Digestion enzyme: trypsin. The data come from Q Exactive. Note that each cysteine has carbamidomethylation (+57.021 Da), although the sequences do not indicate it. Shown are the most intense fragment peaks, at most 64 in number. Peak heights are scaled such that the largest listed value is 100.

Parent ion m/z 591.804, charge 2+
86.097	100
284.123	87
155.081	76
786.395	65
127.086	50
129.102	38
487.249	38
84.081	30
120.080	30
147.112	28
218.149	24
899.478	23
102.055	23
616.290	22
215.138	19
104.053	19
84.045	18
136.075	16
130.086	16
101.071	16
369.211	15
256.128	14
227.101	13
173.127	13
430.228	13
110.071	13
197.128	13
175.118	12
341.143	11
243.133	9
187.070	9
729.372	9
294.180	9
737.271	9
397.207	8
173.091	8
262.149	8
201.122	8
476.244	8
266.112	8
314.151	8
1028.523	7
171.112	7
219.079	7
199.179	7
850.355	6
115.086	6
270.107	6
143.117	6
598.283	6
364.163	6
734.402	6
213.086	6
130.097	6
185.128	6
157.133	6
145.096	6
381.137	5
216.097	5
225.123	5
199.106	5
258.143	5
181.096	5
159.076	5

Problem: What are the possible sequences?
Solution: GPEIGIEGPDAK (confidence 0.99)

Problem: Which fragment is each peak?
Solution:
y_1 147.11
y_2 218.15
y_4 430.23
y_5 487.25
y_6 616.29
y_7 729.37
y_8 786.40
y_9 899.48
y_10 1028.52
b_2 155.08
b_3 284.12
b_4 397.21
y_1-H2O 129.10
y_1-NH3 130.09
y_2-NH3 201.12
y_6-H2O 598.28
b_3-H2O 266.11
a_2 127.09
a_3 256.13
a_4 369.21
internal IG-CO 143.12
internal EG-CO 159.08
internal IG 171.11
internal EG 187.07
internal PE-CO 199.11
internal PD 213.09
internal EI-CO 215.14
internal EI-H2O 225.12
internal PE 227.10
internal EI 243.13
internal GPD 270.11
internal GPDA 341.14
immonium E-H2O 84.05
immonium K-NH3 84.08
immonium L/I 86.10
immonium E 102.06

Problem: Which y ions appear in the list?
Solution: y1, y2, y4, y5, y6, y7, y8, y9 and y10.

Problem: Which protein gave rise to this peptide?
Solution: AHNAK nucleoprotein (AHNAK, A0A671VWS5), residues 798 to 809.

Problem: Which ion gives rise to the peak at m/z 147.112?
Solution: The peak at m/z 147.112 is the ion y_1, which here means the last residue (K), charge 1+.